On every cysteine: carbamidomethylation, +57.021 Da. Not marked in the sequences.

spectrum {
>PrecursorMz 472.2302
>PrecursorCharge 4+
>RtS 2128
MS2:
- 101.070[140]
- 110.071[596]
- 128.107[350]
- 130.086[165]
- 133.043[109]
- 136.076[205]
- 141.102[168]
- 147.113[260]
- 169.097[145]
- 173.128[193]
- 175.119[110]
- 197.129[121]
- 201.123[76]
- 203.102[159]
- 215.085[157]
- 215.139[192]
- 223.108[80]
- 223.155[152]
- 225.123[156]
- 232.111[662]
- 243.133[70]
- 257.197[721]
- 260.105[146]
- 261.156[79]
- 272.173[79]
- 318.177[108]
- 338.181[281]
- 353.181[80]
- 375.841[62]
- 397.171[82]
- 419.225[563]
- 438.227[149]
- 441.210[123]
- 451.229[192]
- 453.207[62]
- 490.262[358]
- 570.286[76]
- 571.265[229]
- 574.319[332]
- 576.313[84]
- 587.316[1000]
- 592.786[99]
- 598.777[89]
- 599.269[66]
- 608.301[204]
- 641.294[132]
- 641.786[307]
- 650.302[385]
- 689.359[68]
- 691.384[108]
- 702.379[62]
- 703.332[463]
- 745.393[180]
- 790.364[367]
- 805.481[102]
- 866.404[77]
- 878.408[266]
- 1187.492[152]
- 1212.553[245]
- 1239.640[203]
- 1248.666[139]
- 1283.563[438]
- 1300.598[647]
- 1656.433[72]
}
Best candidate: CVSYHGRPPSASPATGNK [99%]
Cleavages seen: 10 of 17; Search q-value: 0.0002
Peak identities:
| m/z | ion |
|---|---|
| 147.113 | y1 |
| 261.156 | y2 |
| 318.177 | y3 |
| 419.225 | y4 |
| 490.262 | y5 |
| 587.316 | y6 |
| 745.393 | y8 |
| 1239.640 | y13 |
| 260.105 | b2 |
| 571.265 | b10 2+ |
| 1212.553 | b11 |
| 650.302 | b12 2+ |
| 130.086 | y1-NH3 |
| 570.286 | y6-NH3 |
| 641.294 | b12-H2O 2+ |
| 641.786 | b12-NH3 2+ |
| 133.043 | a1 |
| 232.111 | a2 |
| 141.102 | internal PA-CO |
| 169.097 | internal PA |
| 353.181 | internal PPSA |
| 441.210 | internal PATGN |
| 110.071 | imm(H) |
| 136.076 | imm(Y) |

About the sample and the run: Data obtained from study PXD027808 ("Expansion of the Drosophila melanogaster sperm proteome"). The sample was taken from Drosophila melanogaster. Experimental condition: strain: w1118; material: sperm from seminal vesicles; time: 7 days old; medium: cornmeal medium. Enzyme: trypsin. The instrument used was Q Exactive.